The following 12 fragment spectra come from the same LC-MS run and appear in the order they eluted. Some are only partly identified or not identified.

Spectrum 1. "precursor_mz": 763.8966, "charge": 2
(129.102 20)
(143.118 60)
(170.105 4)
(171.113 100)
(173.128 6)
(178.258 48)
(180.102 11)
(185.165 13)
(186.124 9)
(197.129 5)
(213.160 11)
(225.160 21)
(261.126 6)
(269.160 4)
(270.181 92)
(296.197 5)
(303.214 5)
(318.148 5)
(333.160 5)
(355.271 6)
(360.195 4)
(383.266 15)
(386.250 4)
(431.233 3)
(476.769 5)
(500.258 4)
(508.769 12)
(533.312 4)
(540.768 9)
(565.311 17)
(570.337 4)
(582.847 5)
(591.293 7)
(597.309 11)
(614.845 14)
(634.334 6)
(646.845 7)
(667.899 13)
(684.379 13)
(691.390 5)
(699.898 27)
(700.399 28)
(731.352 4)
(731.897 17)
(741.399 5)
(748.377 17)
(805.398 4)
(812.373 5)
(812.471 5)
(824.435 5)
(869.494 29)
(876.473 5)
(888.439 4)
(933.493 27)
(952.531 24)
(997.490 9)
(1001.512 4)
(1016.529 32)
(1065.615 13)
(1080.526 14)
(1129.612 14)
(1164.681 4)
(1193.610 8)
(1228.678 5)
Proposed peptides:
- AVVLM[Oxidation]GKNTM[Dioxidation]MRK 50%
- AVVLM[Oxidation]GKNTMM[Dioxidation]RK 35%
Too few site-determining ions to place the modification firmly.
Protein match: Large ribosomal subunit protein uL10 (RPLP0, P05388)
Assigned peaks for the leading candidate: 129.102 -> y1-H2O; 143.118 -> a2; 171.113 -> b2; 270.181 -> b3; 303.214 -> y2; 318.148 -> internal LM[Oxidation]G; 333.160 -> internal M[Oxidation]GK; 355.271 -> a4; 360.195 -> internal VLM[Oxidation]; 383.266 -> b4; 731.897 -> prec-CH4SO(2+); 812.373 -> y6; 997.490 -> y8; 1080.526 -> y9-CH4SO; 1193.610 -> y10-CH4SO

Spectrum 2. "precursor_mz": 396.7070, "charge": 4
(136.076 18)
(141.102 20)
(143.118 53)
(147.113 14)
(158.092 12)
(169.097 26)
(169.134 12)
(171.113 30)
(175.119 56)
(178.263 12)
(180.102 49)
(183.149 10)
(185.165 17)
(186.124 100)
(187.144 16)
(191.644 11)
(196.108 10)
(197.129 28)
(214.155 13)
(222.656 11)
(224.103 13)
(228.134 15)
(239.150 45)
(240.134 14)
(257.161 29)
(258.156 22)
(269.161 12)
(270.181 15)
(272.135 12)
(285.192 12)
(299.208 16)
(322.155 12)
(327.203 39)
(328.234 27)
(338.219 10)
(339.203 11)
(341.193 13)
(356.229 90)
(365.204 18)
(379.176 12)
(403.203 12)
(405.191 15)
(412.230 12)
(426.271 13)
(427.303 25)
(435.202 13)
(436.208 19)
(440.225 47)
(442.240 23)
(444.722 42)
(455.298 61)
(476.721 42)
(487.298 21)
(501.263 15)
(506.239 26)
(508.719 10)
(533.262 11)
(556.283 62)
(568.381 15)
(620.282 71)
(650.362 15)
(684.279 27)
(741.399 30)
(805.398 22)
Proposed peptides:
- GKAVVLM[Oxidation]GKNTM[Dioxidation]MR 55%
- GKAVVLM[Oxidation]GKNTMM[Dioxidation]R 30%
Too few site-determining ions to place the modification firmly.
Protein match: Large ribosomal subunit protein uL10 (RPLP0, P05388)
Assigned peaks for the leading candidate: 158.092 -> y1-NH3; 169.097 -> b2-NH3; 175.119 -> y1; 186.124 -> b2; 239.150 -> b3-H2O; 240.134 -> b3-NH3; 257.161 -> b3; 270.181 -> internal AVV; 299.208 -> internal KAV; 328.234 -> a4; 338.219 -> b4-H2O; 339.203 -> b4-NH3; 356.229 -> b4; 427.303 -> a5; 435.202 -> y7(2+); 455.298 -> b5; 476.721 -> y8-CH4SO(2+); 508.719 -> y8(2+); 568.381 -> b6; 684.279 -> y5

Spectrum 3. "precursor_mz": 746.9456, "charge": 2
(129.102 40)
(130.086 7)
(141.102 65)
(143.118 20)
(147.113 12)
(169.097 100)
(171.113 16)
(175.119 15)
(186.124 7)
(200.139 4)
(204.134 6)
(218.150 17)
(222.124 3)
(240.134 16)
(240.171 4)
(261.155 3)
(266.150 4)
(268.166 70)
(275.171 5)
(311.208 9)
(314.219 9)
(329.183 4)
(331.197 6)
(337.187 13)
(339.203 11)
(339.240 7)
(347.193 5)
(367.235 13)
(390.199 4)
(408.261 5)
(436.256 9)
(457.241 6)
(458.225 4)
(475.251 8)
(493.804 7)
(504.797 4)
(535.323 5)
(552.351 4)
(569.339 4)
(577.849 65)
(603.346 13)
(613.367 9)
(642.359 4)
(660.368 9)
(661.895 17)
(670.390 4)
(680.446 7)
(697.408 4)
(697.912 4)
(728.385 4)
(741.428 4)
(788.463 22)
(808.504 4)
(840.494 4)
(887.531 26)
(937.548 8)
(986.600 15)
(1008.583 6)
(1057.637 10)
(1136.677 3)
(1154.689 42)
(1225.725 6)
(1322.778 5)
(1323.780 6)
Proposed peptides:
- VAPAPAVVKK[Carbamidomethyl]QEAK 55%
- VAPAPAVVK[Carbamidomethyl]KQEAK 20%
Too few site-determining ions to place the modification firmly.
Assigned peaks for the leading candidate: 129.102 -> y1-H2O; 130.086 -> y1-NH3; 141.102 -> internal AP-CO; 143.118 -> a2; 147.113 -> y1; 169.097 -> internal AP; 171.113 -> b2; 200.139 -> y2-H2O; 218.150 -> y2; 240.134 -> internal APA; 240.171 -> a3; 266.150 -> internal PAP; 268.166 -> b3; 311.208 -> a4; 314.219 -> internal KK[Carbamidomethyl]; 329.183 -> y3-H2O; 337.187 -> internal APAP; 339.203 -> b4; 347.193 -> y3; 367.235 -> internal PAVV; 408.261 -> b9-H2O(2+); 436.256 -> b5; 457.241 -> y4-H2O; 458.225 -> y4-NH3; 475.251 -> y4; 493.804 -> y8(2+); 535.323 -> internal PAPAVV; 569.339 -> y10-NH3(2+); 577.849 -> y10(2+); 613.367 -> y11(2+); 642.359 -> y5-H2O; 660.368 -> y5; 661.895 -> y12(2+); 680.446 -> internal PAVVKK[Carbamidomethyl]; 697.408 -> y13(2+); 697.912 -> y13(2+)+i; 788.463 -> y6; 887.531 -> y7; 986.600 -> y8; 1057.637 -> y9; 1136.677 -> y10-H2O; 1154.689 -> y10; 1225.725 -> y11; 1322.778 -> y12; 1323.780 -> y12+i

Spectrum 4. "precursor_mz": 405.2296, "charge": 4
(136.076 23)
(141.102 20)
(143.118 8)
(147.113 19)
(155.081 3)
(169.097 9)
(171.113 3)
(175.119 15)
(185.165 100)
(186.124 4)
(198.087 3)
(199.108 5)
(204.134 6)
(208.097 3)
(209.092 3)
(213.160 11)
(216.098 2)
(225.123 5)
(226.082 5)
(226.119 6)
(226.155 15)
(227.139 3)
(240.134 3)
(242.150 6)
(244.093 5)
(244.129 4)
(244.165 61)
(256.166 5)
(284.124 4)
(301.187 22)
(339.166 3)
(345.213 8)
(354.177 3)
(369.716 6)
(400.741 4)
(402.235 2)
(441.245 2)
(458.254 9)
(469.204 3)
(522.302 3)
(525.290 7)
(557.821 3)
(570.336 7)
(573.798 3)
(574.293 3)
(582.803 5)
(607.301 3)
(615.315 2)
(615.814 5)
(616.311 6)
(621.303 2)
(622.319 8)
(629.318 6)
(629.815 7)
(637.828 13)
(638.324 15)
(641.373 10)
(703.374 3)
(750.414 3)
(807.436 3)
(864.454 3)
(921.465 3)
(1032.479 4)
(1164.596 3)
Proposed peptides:
- LVIQDK[Carbamidomethyl]NKYNTPK 55%
- LVIQDKNK[Carbamidomethyl]YNTPK 15%
Too few site-determining ions to place the modification firmly.
Assigned peaks for the leading candidate: 136.076 -> immonium Y; 147.113 -> y1; 171.113 -> internal TP-CO; 185.165 -> a2; 198.087 -> internal NT-H2O; 199.108 -> internal TP; 213.160 -> b2; 216.098 -> internal NT; 226.155 -> y2-H2O; 227.139 -> y2-NH3; 242.150 -> internal IQ; 244.093 -> internal QD; 244.165 -> y2; 345.213 -> y3; 441.245 -> y4-H2O; 525.290 -> y8(2+); 573.798 -> y9-H2O(2+); 574.293 -> y9-NH3(2+); 582.803 -> y9(2+); 622.319 -> y5; 637.828 -> y10-H2O(2+); 638.324 -> y10-NH3(2+); 703.374 -> y11(2+); 750.414 -> y6; 864.454 -> y7; 1164.596 -> y9

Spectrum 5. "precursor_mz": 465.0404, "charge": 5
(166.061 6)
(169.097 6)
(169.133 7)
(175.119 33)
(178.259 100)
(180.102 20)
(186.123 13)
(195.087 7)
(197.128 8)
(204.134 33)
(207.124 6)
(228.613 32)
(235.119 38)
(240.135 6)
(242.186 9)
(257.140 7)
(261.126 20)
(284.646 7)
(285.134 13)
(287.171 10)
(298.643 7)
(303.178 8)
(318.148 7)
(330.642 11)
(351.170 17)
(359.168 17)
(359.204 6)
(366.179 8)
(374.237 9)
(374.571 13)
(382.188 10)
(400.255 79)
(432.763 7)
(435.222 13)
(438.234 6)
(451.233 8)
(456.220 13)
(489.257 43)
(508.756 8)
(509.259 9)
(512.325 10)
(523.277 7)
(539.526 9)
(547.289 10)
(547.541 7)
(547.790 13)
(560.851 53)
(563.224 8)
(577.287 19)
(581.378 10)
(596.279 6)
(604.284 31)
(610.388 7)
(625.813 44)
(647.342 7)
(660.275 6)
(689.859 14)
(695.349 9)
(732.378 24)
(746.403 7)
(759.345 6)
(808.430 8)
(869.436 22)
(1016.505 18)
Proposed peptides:
- APSRN[Deamidated]GM[Oxidation]VLKPHFHKDWQR 90%
Elemental formula: C103H157N33O27S
Bonds covered: 12 of 18
Protein match: Large ribosomal subunit protein eL13 (RPL13, P26373)
Order not shown by the fragments: A1-P2, S3-V8
Assigned peaks: 169.097 -> b2; 175.119 -> y1; 303.178 -> y2; 359.168 -> internal SRN[Deamidated]; 382.188 -> internal PHF; 435.222 -> y6(2+); 456.220 -> internal PSRN[Deamidated]; 489.257 -> y3; 508.756 -> y7(2+); 509.259 -> y7(2+)+i; 577.287 -> y8(2+); 604.284 -> y4; 625.813 -> y9(2+); 647.342 -> internal PHFHK; 660.275 -> internal PSRN[Deamidated]GM[Oxidation]; 689.859 -> y10(2+); 732.378 -> y5; 746.403 -> y11(2+); 869.436 -> y6; 1016.505 -> y7

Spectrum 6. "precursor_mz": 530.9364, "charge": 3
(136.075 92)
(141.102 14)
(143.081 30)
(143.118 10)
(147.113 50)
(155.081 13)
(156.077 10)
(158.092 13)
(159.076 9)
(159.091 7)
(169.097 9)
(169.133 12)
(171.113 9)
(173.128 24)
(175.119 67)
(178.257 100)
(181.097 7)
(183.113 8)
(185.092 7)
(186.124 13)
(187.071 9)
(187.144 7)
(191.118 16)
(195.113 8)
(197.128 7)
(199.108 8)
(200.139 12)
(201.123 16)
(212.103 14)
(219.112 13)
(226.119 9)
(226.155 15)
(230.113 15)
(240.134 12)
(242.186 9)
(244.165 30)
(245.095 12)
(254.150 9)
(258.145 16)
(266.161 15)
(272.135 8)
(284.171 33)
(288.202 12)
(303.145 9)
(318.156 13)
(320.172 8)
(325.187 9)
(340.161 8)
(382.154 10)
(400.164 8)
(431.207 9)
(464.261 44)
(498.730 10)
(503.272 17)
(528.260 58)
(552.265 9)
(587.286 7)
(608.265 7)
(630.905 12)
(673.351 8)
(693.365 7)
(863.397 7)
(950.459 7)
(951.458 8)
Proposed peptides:
- AASLKSN[Deamidated]YNLPM[Oxidation]HK 85%
- AASLKSNYN[Deamidated]LPM[Oxidation]HK 10%
Too few site-determining ions to place the modification firmly.
Elemental formula: C69H111N19O22S
Bonds covered: 8 of 13
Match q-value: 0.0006
Protein match: Large ribosomal subunit protein uL4 (RPL4, P36578)
Order not shown by the fragments: L4-N7, Y8-N9
Assigned peaks for the leading candidate: 136.075 -> immonium Y; 143.081 -> b2; 147.113 -> y1; 212.103 -> b3-H2O; 230.113 -> b3; 266.161 -> y2-H2O; 284.171 -> y2; 325.187 -> b4-H2O; 382.154 -> internal PM[Oxidation]H; 431.207 -> y3; 464.261 -> y4-CH4SO; 528.260 -> y4; 673.351 -> b7; 950.459 -> b9; 951.458 -> b9+i

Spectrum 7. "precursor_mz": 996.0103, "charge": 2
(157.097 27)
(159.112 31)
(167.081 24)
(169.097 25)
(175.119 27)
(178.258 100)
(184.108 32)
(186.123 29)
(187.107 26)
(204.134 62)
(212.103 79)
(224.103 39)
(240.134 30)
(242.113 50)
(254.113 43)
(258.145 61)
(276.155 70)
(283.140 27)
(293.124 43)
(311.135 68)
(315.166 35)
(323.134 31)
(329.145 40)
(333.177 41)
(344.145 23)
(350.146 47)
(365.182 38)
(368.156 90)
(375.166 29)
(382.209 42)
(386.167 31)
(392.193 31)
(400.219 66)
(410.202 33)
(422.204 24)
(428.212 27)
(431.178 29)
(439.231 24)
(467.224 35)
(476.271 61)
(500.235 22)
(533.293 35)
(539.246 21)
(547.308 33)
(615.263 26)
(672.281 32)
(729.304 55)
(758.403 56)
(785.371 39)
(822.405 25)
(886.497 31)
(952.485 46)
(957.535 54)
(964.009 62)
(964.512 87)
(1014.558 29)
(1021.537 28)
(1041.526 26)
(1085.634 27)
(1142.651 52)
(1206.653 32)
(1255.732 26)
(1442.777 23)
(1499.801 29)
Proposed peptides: no peptide assigned

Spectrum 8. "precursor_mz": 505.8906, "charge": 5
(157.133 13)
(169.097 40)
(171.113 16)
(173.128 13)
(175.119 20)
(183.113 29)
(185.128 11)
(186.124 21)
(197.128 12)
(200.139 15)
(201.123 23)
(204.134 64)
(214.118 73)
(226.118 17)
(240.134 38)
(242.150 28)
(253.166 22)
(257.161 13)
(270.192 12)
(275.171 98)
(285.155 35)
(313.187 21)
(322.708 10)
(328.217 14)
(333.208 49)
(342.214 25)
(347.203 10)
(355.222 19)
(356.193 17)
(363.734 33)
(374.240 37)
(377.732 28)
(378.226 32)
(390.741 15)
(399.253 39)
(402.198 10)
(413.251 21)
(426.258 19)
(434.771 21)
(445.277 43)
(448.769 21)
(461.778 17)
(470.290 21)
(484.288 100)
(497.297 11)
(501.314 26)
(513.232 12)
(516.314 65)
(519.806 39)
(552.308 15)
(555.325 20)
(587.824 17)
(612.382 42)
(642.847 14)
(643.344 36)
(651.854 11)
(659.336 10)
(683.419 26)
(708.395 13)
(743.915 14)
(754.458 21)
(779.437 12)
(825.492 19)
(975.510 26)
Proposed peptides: unassigned

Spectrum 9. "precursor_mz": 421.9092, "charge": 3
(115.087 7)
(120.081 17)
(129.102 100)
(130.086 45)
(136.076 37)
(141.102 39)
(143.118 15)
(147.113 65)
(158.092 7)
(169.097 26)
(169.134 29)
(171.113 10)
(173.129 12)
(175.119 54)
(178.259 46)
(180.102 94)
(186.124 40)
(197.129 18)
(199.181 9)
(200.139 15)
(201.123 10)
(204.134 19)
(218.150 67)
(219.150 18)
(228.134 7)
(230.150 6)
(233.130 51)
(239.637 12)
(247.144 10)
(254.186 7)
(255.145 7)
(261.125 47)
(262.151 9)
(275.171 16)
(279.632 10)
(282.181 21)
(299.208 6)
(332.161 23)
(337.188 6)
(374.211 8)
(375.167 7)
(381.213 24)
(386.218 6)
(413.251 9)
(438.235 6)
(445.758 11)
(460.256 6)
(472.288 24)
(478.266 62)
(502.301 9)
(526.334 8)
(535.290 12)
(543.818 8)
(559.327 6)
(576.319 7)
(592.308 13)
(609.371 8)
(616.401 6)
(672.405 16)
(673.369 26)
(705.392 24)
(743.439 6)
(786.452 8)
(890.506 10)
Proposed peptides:
- IM[Oxidation]LK[Carbamidomethyl]LNPYAK 90%
Elemental formula: C58H98N14O15S
Bonds covered: 8 of 9
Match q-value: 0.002
Protein match: Large ribosomal subunit protein uL4 (RPL4, P36578)
Order not shown by the fragments: I1-M2
Assigned peaks: 129.102 -> y1-H2O; 130.086 -> y1-NH3; 136.076 -> immonium Y; 147.113 -> y1; 197.129 -> b2-CH4SO; 200.139 -> y2-H2O; 201.123 -> y2-NH3; 218.150 -> y2; 233.130 -> a2; 239.637 -> y4(2+); 261.125 -> b2; 332.161 -> internal PYA; 374.211 -> b3; 375.167 -> internal NPY; 381.213 -> y3; 413.251 -> internal K[Carbamidomethyl]LN; 445.758 -> y7(2+); 460.256 -> y4-H2O; 478.266 -> y4; 502.301 -> y8(2+); 526.334 -> internal LK[Carbamidomethyl]LN; 559.327 -> b4; 592.308 -> y5; 672.405 -> b5; 705.392 -> y6; 786.452 -> b6; 890.506 -> y7

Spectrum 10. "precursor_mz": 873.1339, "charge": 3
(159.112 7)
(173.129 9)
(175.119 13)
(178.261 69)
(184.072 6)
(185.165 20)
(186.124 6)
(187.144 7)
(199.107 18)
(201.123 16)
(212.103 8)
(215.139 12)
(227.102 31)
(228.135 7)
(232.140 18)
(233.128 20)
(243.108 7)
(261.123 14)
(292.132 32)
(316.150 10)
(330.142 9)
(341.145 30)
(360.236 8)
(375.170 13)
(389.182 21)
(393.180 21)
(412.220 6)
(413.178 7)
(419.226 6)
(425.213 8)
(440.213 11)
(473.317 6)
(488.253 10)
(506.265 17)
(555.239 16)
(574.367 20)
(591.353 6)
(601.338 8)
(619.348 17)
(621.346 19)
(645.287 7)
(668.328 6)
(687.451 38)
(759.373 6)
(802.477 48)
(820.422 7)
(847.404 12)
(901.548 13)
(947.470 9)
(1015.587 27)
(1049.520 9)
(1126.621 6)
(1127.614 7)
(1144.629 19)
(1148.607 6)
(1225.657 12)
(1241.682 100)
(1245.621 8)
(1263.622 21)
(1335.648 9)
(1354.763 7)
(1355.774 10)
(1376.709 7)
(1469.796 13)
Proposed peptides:
- M[Dioxidation]KTILSNQTVDIPENVDITLKGR 90%
Elemental formula: C111H193N31O39S
Bonds covered: 19 of 22
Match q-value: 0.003
Protein match: Large ribosomal subunit protein uL6 (RPL9, P32969)
Order not shown by the fragments: M1-K2, S6-N7, Q8-T9
Assigned peaks: 173.129 -> internal LS-CO; 175.119 -> y1; 186.124 -> internal KG; 187.144 -> internal TI-CO; 199.107 -> internal PE-CO; 201.123 -> internal LS; 215.139 -> internal TI; 227.102 -> internal PE; 232.140 -> y2; 243.108 -> internal NQ; 292.132 -> b2; 316.150 -> internal TVD; 330.142 -> internal SNQ; 341.145 -> internal PEN; 360.236 -> y3; 375.170 -> b3-H2O; 393.180 -> b3; 440.213 -> internal PENV; 473.317 -> y4; 488.253 -> b4-H2O; 506.265 -> b4; 555.239 -> internal PENVD; 574.367 -> y5; 591.353 -> a5; 601.338 -> b5-H2O; 619.348 -> b5; 621.346 -> y11(2+); 668.328 -> internal PENVDI; 687.451 -> y6; 802.477 -> y7; 820.422 -> b7; 901.548 -> y8; 1015.587 -> y9; 1049.520 -> b9; 1126.621 -> y10-H2O; 1127.614 -> y10-NH3; 1144.629 -> y10; 1148.607 -> b10; 1241.682 -> y11; 1245.621 -> b11-H2O; 1263.622 -> b11; 1354.763 -> y12; 1355.774 -> y12+i; 1376.709 -> b12; 1469.796 -> y13

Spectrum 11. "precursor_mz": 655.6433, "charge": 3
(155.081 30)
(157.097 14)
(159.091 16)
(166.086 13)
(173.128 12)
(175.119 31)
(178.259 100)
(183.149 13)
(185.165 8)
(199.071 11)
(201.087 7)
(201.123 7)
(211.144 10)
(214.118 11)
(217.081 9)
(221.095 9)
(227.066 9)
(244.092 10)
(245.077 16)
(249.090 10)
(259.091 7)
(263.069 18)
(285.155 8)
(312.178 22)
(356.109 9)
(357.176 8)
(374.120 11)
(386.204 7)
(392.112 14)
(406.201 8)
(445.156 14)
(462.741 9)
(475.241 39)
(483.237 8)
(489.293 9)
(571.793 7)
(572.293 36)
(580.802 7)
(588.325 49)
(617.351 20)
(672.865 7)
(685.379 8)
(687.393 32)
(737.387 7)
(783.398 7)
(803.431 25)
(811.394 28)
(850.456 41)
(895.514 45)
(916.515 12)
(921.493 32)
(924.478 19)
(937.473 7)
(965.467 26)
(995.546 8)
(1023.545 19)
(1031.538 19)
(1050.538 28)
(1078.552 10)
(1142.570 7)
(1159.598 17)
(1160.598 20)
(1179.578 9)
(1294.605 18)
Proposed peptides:
- M[Oxidation]TDQEAIQ[Deamidated]DLWQWRK 90%
- M[Oxidation]TDQ[Deamidated]EAIQDLWQWRK 5%
Too few site-determining ions to place the modification firmly.
Elemental formula: C86H129N23O28S
Bonds covered: 9 of 14
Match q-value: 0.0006
Protein match: Nucleophosmin (NPM1, P06748)
Order not shown by the fragments: M1-T2, D3-Q4, A6-I7, W13-K15
Assigned peaks for the leading candidate: 159.091 -> immonium W; 221.095 -> a2; 249.090 -> b2; 489.293 -> y3; 571.793 -> y8-H2O(2+); 572.293 -> y8-NH3(2+); 580.802 -> y8(2+); 617.351 -> y4; 672.865 -> y10(2+); 737.387 -> y11(2+); 803.431 -> y5; 916.515 -> y6; 1031.538 -> y7; 1142.570 -> y8-H2O; 1160.598 -> y8

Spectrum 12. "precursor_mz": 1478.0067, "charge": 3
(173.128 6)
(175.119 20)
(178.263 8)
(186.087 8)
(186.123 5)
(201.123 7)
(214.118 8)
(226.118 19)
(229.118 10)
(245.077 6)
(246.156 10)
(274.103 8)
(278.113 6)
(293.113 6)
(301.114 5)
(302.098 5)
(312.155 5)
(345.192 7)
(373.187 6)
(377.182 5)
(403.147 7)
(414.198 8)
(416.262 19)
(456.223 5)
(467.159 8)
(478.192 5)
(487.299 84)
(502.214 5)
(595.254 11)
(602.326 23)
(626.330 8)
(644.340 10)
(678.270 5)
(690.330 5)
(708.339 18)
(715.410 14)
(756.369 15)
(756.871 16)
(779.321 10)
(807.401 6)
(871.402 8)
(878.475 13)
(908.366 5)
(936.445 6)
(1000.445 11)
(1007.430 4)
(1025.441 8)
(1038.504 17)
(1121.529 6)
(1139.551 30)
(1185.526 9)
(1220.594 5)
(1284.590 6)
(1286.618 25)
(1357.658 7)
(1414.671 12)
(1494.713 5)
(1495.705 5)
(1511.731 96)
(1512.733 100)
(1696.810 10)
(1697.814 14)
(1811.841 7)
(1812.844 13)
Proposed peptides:
- FGM[Oxidation]DKIYEGQVEVTGDEYNVESIDGQPGAFTC[Carbamidomethyl]YLDAGLAR isolated at M+1 95%
Elemental formula: C193H288N48O68S2
Bonds covered: 22 of 39
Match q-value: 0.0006
Protein match: Large ribosomal subunit protein uL18 (RPL5, P46777)
Order not shown by the fragments: F1-D4, G9-Q10, E12-I23, G25-Q26, G37-L38
Assigned peaks: 173.128 -> internal VT-CO; 175.119 -> y1; 186.087 -> internal GQ; 186.123 -> internal NV-CO; 201.123 -> internal VT; 214.118 -> internal NV; 226.118 -> internal QP; 229.118 -> internal VE; 245.077 -> internal DE; 246.156 -> y2; 274.103 -> internal TGD; 278.113 -> internal YN; 293.113 -> internal YE; 301.114 -> internal DGQ; 302.098 -> internal GDE; 373.187 -> internal PGAF; 377.182 -> internal YNV; 403.147 -> internal TGDE; 414.198 -> internal EGQV; 416.262 -> y4; 467.159 -> b4; 478.192 -> internal YEGQ; 487.299 -> y5; 595.254 -> b5; 602.326 -> y6; 644.340 -> b6-CH4SO; 690.330 -> b6-H2O; 708.339 -> b6; 715.410 -> y7; 756.369 -> y14(2+); 756.871 -> y14(2+)+i; 807.401 -> b7-CH4SO; 871.402 -> b7; 878.475 -> y8; 936.445 -> b8-CH4SO; 1000.445 -> b8; 1038.504 -> y9; 1121.529 -> b10-CH4SO; 1139.551 -> y10; 1185.526 -> b10; 1220.594 -> b11-CH4SO; 1284.590 -> b11; 1286.618 -> y11; 1357.658 -> y12; 1414.671 -> y13; 1511.731 -> y14; 1512.733 -> y14+i; 1696.810 -> y16; 1697.814 -> y16+i; 1811.841 -> y17; 1812.844 -> y17+i

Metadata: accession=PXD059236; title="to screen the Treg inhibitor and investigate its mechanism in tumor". The analysed material came from Homo sapiens. Recorded for this sample: strain: HEK293T expressing RUNX1-Clu-Myc; genotype: overexpression of RUNX1-Clu-Myc; treatment: MG132 then Lanatoside C; dose: MG132 5 µM; time: MG132 1 h, then Lanatoside C 6 h. Proteolysis was carried out with trypsin. Fragment spectra were generated by HCD and measured on Orbitrap Fusion Lumos.